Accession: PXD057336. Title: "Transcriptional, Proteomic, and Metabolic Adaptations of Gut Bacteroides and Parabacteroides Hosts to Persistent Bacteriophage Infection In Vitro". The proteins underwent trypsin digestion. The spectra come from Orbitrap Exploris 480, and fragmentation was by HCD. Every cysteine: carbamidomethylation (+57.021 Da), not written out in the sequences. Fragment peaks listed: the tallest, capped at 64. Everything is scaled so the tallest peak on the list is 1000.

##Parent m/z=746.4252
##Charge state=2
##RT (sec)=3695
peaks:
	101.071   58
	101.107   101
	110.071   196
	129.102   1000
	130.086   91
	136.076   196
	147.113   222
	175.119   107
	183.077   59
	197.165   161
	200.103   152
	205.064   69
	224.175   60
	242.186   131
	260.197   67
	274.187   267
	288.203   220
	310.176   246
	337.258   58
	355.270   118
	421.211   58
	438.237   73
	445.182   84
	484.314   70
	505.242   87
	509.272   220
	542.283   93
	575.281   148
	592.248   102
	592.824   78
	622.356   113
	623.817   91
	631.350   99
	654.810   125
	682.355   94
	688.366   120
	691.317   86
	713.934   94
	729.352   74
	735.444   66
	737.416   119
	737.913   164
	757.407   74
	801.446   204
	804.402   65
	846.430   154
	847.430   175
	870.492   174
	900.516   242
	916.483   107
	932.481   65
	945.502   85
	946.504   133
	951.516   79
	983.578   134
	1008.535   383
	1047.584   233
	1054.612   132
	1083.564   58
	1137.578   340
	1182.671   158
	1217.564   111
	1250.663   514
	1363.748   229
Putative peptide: KLLEGSEIIAQYK (prob. 0.99)
Modified residues: none | Formula: C68H114N16O21 | Calculated mass: 1490.8344 Da | Cleavages seen: 11 of 12 | Protein match: Histidine ammonia-lyase (hutH, A0A6N2RBR9) | Location: 261-273 | Taxon: Bacteroides intestinalis | Measured neutral mass: 1490.836 Da
Peaks accounted for: {"129.102": "y1-H2O", "1250.663": "y11", "1008.535": "y9", "1137.578": "y10", "310.176": "y2", "1363.748": "y12", "147.113": "y1", "509.272": "y4", "136.076": "imm Y", "870.492": "b8", "737.913": "prec-NH3++", "1182.671": "b11", "200.103": "internal AQ", "983.578": "b9", "1054.612": "b10", "242.186": "b2", "737.416": "prec-H2O++", "355.270": "b3", "622.356": "y5", "101.107": "a1", "130.086": "y1-NH3", "951.516": "y8", "757.407": "b7", "438.237": "y3", "484.314": "b4", "735.444": "y6", "224.175": "b2-H2O", "101.071": "imm Q", "337.258": "b3-H2O", "421.211": "y3-NH3"}